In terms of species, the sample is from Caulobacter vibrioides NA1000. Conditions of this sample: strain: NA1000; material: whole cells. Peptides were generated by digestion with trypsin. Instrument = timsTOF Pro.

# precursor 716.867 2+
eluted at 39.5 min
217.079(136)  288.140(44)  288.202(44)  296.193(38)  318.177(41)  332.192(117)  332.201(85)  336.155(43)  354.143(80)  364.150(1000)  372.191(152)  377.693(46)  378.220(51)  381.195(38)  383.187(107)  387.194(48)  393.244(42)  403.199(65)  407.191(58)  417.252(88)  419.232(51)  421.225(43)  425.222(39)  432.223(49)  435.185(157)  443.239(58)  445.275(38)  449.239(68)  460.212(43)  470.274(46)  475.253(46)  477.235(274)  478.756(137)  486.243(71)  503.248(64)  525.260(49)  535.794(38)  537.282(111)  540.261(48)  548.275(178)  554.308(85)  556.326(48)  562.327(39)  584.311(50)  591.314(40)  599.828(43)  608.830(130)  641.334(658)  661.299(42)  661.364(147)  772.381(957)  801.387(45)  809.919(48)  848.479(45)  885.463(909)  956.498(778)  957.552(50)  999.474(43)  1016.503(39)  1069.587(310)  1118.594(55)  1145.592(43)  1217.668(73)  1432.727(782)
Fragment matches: 288.202: y2 +LR | 417.252: y3 +E | 554.308: y4 +H | 641.334: y5 +S | 772.381: y6 +M | 885.463: y7 +L | 443.239: y7^2+ | 956.498: y8 +A | 478.756: y8^2+ | 1069.587: y9 +L | 608.830: y10^2+ +F | 217.079: b2 +SE | 364.150: b3 +F | 477.235: b4 +L | 548.275: b5 +A | 661.364: b6 +L | 1016.503: b9 +MSH | 537.282: y4-17 | 377.693: y6-18^2+ | 599.828: y10-18^2+ | 336.155: a3 | 449.239: a4 | 1432.727: precursor | 332.201: internal-FLA | 354.143: internal-SHE
Suggested sequence: SEFLALMSHELR
How sure: firm
Chemical formula: C63H101N17O19S; Bonds covered: 9 of 11; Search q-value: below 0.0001; Organism: Caulobacter vibrioides; Order not fixed by the main ion series: S1-E2, L11-R12